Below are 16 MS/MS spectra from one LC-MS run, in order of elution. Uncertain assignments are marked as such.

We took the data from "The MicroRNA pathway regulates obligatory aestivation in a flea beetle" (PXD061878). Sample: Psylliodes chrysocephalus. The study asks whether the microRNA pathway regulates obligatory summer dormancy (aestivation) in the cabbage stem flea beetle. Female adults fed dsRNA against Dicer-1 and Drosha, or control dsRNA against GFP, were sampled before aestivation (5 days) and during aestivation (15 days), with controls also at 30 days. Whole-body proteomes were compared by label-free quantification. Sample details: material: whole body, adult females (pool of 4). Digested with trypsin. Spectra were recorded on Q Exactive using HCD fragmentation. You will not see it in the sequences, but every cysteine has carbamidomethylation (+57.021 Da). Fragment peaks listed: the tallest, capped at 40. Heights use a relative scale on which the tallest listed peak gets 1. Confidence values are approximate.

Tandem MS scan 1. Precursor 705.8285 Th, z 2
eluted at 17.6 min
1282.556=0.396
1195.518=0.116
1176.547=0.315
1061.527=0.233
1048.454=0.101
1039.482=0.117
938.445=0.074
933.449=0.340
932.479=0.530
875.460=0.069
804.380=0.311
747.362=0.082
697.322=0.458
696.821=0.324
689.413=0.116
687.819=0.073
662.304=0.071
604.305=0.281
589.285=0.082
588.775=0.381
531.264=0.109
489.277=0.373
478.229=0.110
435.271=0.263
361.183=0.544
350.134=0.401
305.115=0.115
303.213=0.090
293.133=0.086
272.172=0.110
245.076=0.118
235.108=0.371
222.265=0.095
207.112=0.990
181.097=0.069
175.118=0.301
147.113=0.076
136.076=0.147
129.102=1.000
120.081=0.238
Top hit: no confident match
Measured neutral mass: 1409.642 Da

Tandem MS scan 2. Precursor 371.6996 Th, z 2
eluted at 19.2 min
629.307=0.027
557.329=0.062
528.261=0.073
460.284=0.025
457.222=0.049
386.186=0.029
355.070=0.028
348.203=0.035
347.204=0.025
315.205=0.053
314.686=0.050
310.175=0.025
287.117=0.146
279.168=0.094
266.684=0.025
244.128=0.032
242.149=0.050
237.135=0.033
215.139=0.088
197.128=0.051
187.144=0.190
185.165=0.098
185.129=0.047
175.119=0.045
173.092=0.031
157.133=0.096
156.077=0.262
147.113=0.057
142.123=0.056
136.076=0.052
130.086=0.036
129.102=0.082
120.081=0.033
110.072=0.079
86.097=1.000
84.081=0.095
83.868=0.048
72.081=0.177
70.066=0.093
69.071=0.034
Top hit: ITAAVMH
Reliability: 99%
Formula: C32H55N9O9S; Monoisotopic mass: 741.3843 Da; Error: +0.4 ppm; Intensity explained: 63%; From protein: Myosin heavy chain, muscle (PSYICH_LOCUS1747, A0A9P0CBR1); Organism: Psylliodes chrysocephalus; Measured neutral mass: 741.385 Da; Cleavage: one end was not made by the enzyme; Stretches of unproven order: none
What each peak is:
156.077: y1
287.117: y2
386.186: y3
457.222: y4
528.261: y5
629.307: y6
215.139: b2
197.128: b2-H2O
187.144: a2
173.092: internal TA
242.149: internal AAV
244.128: internal TAA
72.081: imm V
86.097: imm L/I
110.072: imm H

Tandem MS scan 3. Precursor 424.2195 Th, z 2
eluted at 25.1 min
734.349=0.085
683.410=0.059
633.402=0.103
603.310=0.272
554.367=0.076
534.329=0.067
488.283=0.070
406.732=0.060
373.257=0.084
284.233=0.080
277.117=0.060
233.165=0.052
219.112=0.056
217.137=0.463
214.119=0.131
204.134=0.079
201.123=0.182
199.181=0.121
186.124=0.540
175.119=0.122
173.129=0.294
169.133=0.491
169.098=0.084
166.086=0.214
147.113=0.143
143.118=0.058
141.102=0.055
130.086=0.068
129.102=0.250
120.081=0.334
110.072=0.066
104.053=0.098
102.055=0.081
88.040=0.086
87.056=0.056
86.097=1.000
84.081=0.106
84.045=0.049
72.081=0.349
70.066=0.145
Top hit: LMDDVVR
Reliability: 90%
Formula: C35H62N10O12S; Monoisotopic mass: 846.4269 Da; Error: -2.9 ppm; Intensity explained: 39%; From protein: Uncharacterized protein (PSYICH_LOCUS1702, A0A9P0CBI3); Organism: Psylliodes chrysocephalus; Measured neutral mass: 846.424 Da; Cleavage: one end was not made by the enzyme; Stretches of unproven order: none
What each peak is:
175.119: y1
373.257: y3
488.283: y4
603.310: y5
734.349: y6
217.137: a2
72.081: imm V
86.097: imm L/I
88.040: imm D
104.053: imm M

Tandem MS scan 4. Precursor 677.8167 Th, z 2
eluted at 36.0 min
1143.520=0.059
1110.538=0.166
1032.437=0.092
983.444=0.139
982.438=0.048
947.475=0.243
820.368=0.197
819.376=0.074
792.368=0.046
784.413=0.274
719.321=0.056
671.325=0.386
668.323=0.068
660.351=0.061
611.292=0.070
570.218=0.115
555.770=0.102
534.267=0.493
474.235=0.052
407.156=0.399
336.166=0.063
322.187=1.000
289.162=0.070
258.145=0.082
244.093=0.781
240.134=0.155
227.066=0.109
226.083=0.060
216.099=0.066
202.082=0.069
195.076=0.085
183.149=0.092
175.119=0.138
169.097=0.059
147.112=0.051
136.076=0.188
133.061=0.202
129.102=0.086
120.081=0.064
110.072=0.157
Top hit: DQYYLHPDFR picked at isotope +1
Reliability: 99%
Formula: C63H84N16O18; Monoisotopic mass: 1352.6149 Da; Intensity explained: 78%; From protein: Metallo-beta-lactamase domain-containing protein 1 (PSYICH_LOCUS14665, A0A9P0D978); Organism: Psylliodes chrysocephalus; Measured neutral mass: 1353.619 Da (M+1 peak); Stretches of unproven order: D1-Q2, P7-D8
What each peak is:
175.119: y1
322.187: y2
534.267: y4
671.325: y5
336.166: y5^2+
784.413: y6
947.475: y7
474.235: y7^2+
1110.538: y8
555.770: y8^2+
244.093: b2
407.156: b3
570.218: b4
820.368: b6
1032.437: b8
611.292: y9-NH3^2+
226.083: b2-H2O
227.066: b2-NH3
216.099: a2
792.368: a6
110.072: imm H
120.081: imm F
136.076: imm Y

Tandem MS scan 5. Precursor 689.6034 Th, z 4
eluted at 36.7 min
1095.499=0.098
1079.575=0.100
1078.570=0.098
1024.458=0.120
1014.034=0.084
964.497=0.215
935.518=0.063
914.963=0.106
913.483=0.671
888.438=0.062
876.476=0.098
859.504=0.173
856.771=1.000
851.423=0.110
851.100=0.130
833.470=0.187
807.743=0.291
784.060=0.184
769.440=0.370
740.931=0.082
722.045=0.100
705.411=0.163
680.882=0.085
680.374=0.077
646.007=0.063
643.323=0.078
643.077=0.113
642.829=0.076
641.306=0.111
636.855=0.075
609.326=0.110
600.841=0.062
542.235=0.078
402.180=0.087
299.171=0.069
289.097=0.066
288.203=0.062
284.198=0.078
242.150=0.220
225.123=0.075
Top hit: SVFAGEHVVDANAEQHKEQFTALVK picked at isotope +1
Reliability: 90%
Formula: C122H188N34O39; Monoisotopic mass: 2753.3773 Da; Intensity explained: 40%; From protein: GH18 domain-containing protein (PSYICH_LOCUS14919, A0A9P0D8C6); Organism: Psylliodes chrysocephalus; Measured neutral mass: 2754.384 Da (M+1 peak); Stretches of unproven order: S1-V2, G5-E6, D10-Q15, H16-K17, E18-K25
What each peak is:
935.518: y8
600.841: y10^2+
914.963: y16^2+
964.497: y17^2+
1014.034: y18^2+
722.045: y19^3+
784.060: y21^3+
807.743: y22^3+
856.771: y23^3+
642.829: y23^4+
284.198: internal ALV
643.077: y23^4+ isotope
643.323: y23^4+ 2nd isotope

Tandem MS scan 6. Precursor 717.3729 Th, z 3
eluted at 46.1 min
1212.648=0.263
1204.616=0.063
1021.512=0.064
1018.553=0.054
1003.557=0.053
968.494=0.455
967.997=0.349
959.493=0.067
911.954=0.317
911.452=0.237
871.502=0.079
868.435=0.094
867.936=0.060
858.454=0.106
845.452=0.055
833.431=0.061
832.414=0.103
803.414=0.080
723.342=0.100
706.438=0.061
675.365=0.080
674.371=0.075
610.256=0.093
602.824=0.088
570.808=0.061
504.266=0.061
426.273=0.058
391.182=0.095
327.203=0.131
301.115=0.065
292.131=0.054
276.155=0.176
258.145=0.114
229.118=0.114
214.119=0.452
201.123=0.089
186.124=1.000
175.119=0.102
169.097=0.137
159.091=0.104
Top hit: NVLSANAEHPAQIEGLLDEK picked at isotope +2
Reliability: 99%
Formula: C92H150N26O33; Monoisotopic mass: 2147.0859 Da; Intensity explained: 75%; From protein: Hypoxia up-regulated protein 1 (PSYICH_LOCUS4985, A0A9P0CK86); Organism: Psylliodes chrysocephalus; Measured neutral mass: 2149.097 Da (M+2 peak); Stretches of unproven order: N1-V2, N6-H9, P10-I13, G15-L16, E19-K20
What each peak is:
276.155: y2
391.182: y3
504.266: y4
674.371: y6
803.414: y7
1212.648: y11
832.414: y15^2+
867.936: y16^2+
911.452: y17^2+
967.997: y18^2+
214.119: b2
327.203: b3
258.145: y2-H2O
186.124: a2
169.097: internal PA
201.123: internal LS
229.118: internal LD
868.435: y16^2+ isotope
911.954: y17^2+ isotope
968.494: y18^2+ isotope

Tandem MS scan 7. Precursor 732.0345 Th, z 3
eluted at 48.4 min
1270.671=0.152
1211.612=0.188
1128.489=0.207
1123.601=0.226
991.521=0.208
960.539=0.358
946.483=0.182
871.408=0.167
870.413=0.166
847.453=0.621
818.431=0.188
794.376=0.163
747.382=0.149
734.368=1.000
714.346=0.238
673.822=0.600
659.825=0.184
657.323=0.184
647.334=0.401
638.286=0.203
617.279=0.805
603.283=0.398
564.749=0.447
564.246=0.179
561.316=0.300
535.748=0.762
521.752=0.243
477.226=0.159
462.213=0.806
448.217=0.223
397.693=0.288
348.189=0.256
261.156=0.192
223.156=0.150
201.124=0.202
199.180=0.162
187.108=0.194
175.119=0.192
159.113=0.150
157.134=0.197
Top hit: KADNIDHEFYLISGLESNK picked at isotope +1
Reliability: 99%
Formula: C97H149N25O33; Monoisotopic mass: 2192.0750 Da; Intensity explained: 59%; From protein: Obscurin (PSYICH_LOCUS8494, A0A9P0GFX6); Organism: Psylliodes chrysocephalus; Measured neutral mass: 2193.082 Da (M+1 peak); Stretches of unproven order: K1-D6, G14-L15, N18-K19
What each peak is:
261.156: y2
348.189: y3
477.226: y4
647.334: y6
734.368: y7
847.453: y8
960.539: y9
1123.601: y10
1270.671: y11
657.323: b6
794.376: b7
397.693: b7^2+
462.213: b8^2+
535.748: b9^2+
617.279: b10^2+
673.822: b11^2+
201.124: internal IS

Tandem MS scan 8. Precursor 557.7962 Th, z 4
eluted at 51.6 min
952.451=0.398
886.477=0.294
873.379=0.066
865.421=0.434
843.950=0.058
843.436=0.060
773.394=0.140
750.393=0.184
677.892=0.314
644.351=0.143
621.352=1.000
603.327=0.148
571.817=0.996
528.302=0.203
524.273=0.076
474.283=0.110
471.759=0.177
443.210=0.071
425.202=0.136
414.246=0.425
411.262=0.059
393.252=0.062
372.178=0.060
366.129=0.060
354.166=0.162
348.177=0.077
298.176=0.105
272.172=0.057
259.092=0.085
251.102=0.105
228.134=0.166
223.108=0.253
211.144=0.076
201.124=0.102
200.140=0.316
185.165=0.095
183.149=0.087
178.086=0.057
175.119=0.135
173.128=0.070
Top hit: EELAVDSEIVSLDNRPVVSR picked at isotope +1
Reliability: 99%
Formula: C94H159N27O35; Monoisotopic mass: 2226.1492 Da; Intensity explained: 54%; From protein: Apolipophorin (PSYICH_LOCUS3168, A0A9P0CET2); Organism: Psylliodes chrysocephalus; Measured neutral mass: 2227.156 Da (M+1 peak); Stretches of unproven order: D6-E8, N14-S19
What each peak is:
175.119: y1
414.246: y7^2+
471.759: y8^2+
528.302: y9^2+
571.817: y10^2+
621.352: y11^2+
677.892: y12^2+
843.436: y15^2+
259.092: b2
372.178: b3
443.210: b4
873.379: b8
354.166: b3-H2O
425.202: b4-H2O
524.273: b5-H2O
173.128: internal SL-CO
201.124: internal SL

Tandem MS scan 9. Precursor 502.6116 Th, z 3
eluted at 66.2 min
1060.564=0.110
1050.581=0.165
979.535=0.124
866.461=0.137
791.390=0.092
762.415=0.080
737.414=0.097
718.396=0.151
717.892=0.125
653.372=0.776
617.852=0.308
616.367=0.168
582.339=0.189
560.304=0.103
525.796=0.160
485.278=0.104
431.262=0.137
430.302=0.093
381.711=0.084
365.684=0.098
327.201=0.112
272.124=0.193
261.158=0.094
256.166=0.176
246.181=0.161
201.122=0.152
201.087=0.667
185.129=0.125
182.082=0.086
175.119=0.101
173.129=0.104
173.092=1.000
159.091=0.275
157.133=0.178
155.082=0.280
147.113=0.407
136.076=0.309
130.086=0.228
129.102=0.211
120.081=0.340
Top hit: AEAAIAIEVGEALVK, carrying a sodium ion in place of a proton (+21.982 Da) at an undetermined site
Reliability: 90%
From protein: ATP synthase F(1) complex subunit delta, mitochondrial (PSYICH_LOCUS3320, A0A9P0CQA7); Organism: Psylliodes chrysocephalus; Measured neutral mass: 1504.813 Da
What each peak is:
147.113: y1
246.181: y2
430.302: y4
616.367: y6
866.461: y8
979.535: y9
1050.581: y10
525.796: y10^2+
582.339: y11^2+
617.852: y12^2+
653.372: y13^2+
717.892: y14^2+
201.087: b2
272.124: b3
791.390: b8
129.102: y1-H2O
130.086: y1-NH3
173.092: a2
157.133: internal AI-CO
185.129: internal AI
256.166: internal AAI
327.201: internal AAIA
718.396: y14^2+ isotope

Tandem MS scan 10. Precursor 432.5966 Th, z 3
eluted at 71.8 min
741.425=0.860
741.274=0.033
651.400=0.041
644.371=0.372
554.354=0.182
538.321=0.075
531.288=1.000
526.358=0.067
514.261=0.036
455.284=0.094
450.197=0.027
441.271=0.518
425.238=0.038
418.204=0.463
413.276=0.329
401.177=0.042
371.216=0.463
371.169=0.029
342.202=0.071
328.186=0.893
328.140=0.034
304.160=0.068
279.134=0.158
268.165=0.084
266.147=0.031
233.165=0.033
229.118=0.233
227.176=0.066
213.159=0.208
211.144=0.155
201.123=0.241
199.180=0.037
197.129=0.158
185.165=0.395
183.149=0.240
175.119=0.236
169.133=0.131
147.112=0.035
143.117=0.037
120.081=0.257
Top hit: LVDIIPLLNER picked at isotope +1
Reliability: 99%
Formula: C59H103N15O17; Monoisotopic mass: 1293.7656 Da; Intensity explained: 86%; From protein: Ubiquitin carboxyl-terminal hydrolase 7 (PSYICH_LOCUS1985, A0A9P0CJ07); Organism: Psylliodes chrysocephalus; Measured neutral mass: 1294.768 Da (M+1 peak); Stretches of unproven order: L1-V2
What each peak is:
175.119: y1
304.160: y2
418.204: y3
531.288: y4
266.147: y4^2+
644.371: y5
741.425: y6
371.216: y6^2+
213.159: b2
328.186: b3
441.271: b4
554.354: b5
651.400: b6
401.177: y3-NH3
514.261: y4-NH3
185.165: a2
413.276: a4
526.358: a5
183.149: internal IP-CO
199.180: internal II-CO
201.123: internal DI-CO
211.144: internal IP
227.176: internal II
229.118: internal DI
342.202: internal DII

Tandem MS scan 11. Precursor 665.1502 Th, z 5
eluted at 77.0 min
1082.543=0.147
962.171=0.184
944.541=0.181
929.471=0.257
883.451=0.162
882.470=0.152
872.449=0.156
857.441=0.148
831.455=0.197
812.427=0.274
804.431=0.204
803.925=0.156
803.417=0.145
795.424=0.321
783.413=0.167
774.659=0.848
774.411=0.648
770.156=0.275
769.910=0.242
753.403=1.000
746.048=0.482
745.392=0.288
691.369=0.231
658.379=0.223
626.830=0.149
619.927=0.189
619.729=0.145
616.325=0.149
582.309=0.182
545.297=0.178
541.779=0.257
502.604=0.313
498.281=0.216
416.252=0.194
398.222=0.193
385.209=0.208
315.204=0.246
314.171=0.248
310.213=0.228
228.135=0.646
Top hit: INPLVSELSLYDLVHTPGVAADLSHIETPAK + a sodium ion in place of a proton (+21.982 Da) (site open)
Reliability: 40%
Other possibilities: other (60%)
Measured neutral mass: 3320.715 Da
What each peak is:
315.204: y3
416.252: y4
545.297: y5
658.379: y6
398.222: y7^2+
882.470: y8
498.281: y9^2+
626.830: y12^2+
502.604: y15^3+
803.925: y16^2+
872.449: y17^2+
962.171: y27^3+
619.729: y29^5+
228.135: b2
582.309: y11-H2O^2+
310.213: internal PLV
619.927: y29^5+ isotope
804.431: y16^2+ isotope

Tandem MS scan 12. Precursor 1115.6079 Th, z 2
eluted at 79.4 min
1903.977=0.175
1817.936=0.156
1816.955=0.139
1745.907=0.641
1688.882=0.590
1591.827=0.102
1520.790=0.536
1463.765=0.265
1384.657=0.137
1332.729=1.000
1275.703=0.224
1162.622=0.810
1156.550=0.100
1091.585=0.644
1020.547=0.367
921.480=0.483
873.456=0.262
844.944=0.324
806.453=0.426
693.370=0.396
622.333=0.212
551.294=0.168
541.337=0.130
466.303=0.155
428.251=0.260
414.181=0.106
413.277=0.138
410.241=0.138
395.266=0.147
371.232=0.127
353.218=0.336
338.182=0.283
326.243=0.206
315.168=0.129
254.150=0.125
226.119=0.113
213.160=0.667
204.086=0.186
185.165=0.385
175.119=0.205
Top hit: VIISAGPAGMGLAAVDIAANVYR picked at isotope +1
Reliability: 99%
Formula: C99H165N27O29S; Monoisotopic mass: 2228.1987 Da; Intensity explained: 86%; From protein: Enoyl reductase (ER) domain-containing protein (PSYICH_LOCUS15516, A0A9P0D6D8); Organism: Psylliodes chrysocephalus; Measured neutral mass: 2229.201 Da (M+1 peak); Stretches of unproven order: V1-I2, N20-V21
What each peak is:
175.119: y1
338.182: y2
551.294: y4
622.333: y5
693.370: y6
806.453: y7
921.480: y8
1020.547: y9
1091.585: y10
1162.622: y11
1275.703: y12
1332.729: y13
1463.765: y14
1520.790: y15
1591.827: y16
1688.882: y17
844.944: y17^2+
1745.907: y18
873.456: y18^2+
1816.955: y19
1903.977: y20
213.160: b2
326.243: b3
413.277: b4
541.337: b6
395.266: b4-H2O
466.303: b5-H2O
185.165: a2
226.119: internal AGP
414.181: internal PAGMG

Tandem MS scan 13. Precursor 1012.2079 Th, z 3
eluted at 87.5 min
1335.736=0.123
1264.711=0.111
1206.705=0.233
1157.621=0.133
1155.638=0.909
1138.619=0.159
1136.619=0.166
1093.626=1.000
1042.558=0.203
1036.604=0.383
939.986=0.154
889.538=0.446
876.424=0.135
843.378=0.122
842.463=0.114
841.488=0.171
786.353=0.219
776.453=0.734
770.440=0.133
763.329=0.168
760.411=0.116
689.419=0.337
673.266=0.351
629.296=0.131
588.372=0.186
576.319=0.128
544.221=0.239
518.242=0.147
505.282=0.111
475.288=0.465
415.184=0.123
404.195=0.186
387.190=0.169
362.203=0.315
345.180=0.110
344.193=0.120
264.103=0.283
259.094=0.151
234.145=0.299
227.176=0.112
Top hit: LLSSLQQASNLPSTEEELGFLSTLLQSK picked at isotope +1
Reliability: 99%
Formula: C133H221N33O47; Monoisotopic mass: 3032.5918 Da; Intensity explained: 72%; From protein: MAGUK p55 subfamily member 7 (PSYICH_LOCUS13123, A0A9P0D6T4); Organism: Psylliodes chrysocephalus; Measured neutral mass: 3033.602 Da (M+1 peak); Stretches of unproven order: S3-Q7, S9-N10, P12-E17, S27-K28
What each peak is:
234.145: y2
362.203: y3
475.288: y4
588.372: y5
689.419: y6
776.453: y7
889.538: y8
1036.604: y9
1093.626: y10
1206.705: y11
939.986: y17^2+
227.176: b2
770.440: b7
841.488: b8
1042.558: b10
1155.638: b11
344.193: y3-H2O
345.180: y3-NH3
1138.619: b11-NH3
259.094: internal EE
415.184: internal PSTE
673.266: internal PSTEEE

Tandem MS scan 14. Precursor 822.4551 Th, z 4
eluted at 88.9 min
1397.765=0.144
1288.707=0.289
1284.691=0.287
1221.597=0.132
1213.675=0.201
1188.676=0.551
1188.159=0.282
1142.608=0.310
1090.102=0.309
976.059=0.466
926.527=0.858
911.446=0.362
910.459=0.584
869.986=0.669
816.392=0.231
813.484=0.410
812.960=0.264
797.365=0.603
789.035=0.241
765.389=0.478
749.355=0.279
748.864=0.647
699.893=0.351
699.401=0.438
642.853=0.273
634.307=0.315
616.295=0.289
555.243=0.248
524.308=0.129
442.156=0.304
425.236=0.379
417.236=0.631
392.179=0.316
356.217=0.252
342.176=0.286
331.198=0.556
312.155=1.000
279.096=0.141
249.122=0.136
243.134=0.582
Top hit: ELIYDYIPVDIVINNLLAAGFHAGLTKPSK picked at isotope +2
Reliability: 99%
Formula: C154H242N36O43; Monoisotopic mass: 3283.7857 Da; Intensity explained: 68%; From protein: Fatty acyl-CoA reductase (PSYICH_LOCUS10074, A0A9P0D4R5); Organism: Psylliodes chrysocephalus; Measured neutral mass: 3285.791 Da (M+2 peak); Stretches of unproven order: E1-L2, Y4-D5, P8-V9, N15-L16, A19-K27, P28-K30
What each peak is:
331.198: y3
1213.675: y12
1284.691: y13
642.853: y13^2+
1397.765: y14
699.401: y14^2+
812.960: y16^2+
869.986: y17^2+
926.527: y18^2+
976.059: y19^2+
1090.102: y21^2+
1188.159: y23^2+
243.134: b2
356.217: b3
634.307: b5
797.365: b6
910.459: b7
1221.597: b10
616.295: b5-H2O
279.096: internal YD
312.155: internal PVD
342.176: internal INN
392.179: internal IYD
425.236: internal IPVD
442.156: internal YDY
524.308: internal PVDIV
555.243: internal IYDY

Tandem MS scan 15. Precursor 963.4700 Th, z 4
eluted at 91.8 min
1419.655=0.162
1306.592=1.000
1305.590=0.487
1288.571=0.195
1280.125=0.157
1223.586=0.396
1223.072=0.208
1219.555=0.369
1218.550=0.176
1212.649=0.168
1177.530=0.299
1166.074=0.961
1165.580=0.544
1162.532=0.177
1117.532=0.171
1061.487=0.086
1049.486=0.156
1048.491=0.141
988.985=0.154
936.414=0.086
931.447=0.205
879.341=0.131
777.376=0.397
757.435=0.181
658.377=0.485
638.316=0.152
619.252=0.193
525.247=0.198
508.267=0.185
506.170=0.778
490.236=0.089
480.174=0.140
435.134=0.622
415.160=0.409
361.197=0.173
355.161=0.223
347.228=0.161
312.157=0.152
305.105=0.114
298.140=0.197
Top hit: GYSGDPSSALLELLDPEQNSN[+0.9840]FLDHYLDVPVDLSK picked at isotope +2
Reliability: 45%
Other possibilities: GYSGDPSSALLELLDPEQN[+0.9840]SNFLDHYLDVPVDLSK picked at isotope +2 (40%); other (15%)
From protein: Lon protease homolog (PSYICH_LOCUS650, A0A9P0G7C0); Organism: Psylliodes chrysocephalus; Measured neutral mass: 3849.851 Da (M+2 peak)
What each peak is, taking the likeliest candidate:
347.228: y3
658.377: y6
757.435: y7
988.985: y17^2+
1117.532: y19^2+
1166.074: y20^2+
1223.586: y21^2+
1280.125: y22^2+
480.174: b5
1048.491: b11
1177.530: b12
312.157: internal DVP
355.161: internal PEQ
1049.486: b11 isotope

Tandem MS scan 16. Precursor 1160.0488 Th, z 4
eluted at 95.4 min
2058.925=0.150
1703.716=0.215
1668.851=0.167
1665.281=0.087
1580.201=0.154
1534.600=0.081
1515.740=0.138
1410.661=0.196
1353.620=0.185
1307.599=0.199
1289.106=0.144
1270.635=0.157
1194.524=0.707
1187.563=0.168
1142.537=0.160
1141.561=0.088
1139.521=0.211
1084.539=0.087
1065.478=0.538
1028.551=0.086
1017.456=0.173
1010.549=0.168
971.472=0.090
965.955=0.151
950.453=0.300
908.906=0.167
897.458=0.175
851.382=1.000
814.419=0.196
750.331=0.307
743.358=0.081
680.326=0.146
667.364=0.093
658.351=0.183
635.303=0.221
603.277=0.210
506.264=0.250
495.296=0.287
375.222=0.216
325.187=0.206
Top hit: GIPNIYDGDLEEEEEILEWLVEQLEKDEIEDVTDEMLDK picked at isotope +2
Reliability: 90%
Formula: C202H312N44O78S; Monoisotopic mass: 4634.1521 Da; Intensity explained: 67%; From protein: Thioredoxin domain-containing protein (PSYICH_LOCUS13822, A0A9P0DBS1); Organism: Psylliodes chrysocephalus; Measured neutral mass: 4636.166 Da (M+2 peak); Stretches of unproven order: G1-I5, D7-E11, W19-L20, V21-E28, L37-K39
What each peak is:
375.222: y3
506.264: y4
635.303: y5
750.331: y6
851.382: y7
950.453: y8
1065.478: y9
1194.524: y10
1307.599: y11
1139.521: y19^2+
1289.106: y21^2+
1353.620: y22^2+
495.296: b5
658.351: b6
1187.563: b11
1703.716: b15
2058.925: b18
325.187: internal IPN
603.277: internal PNIYD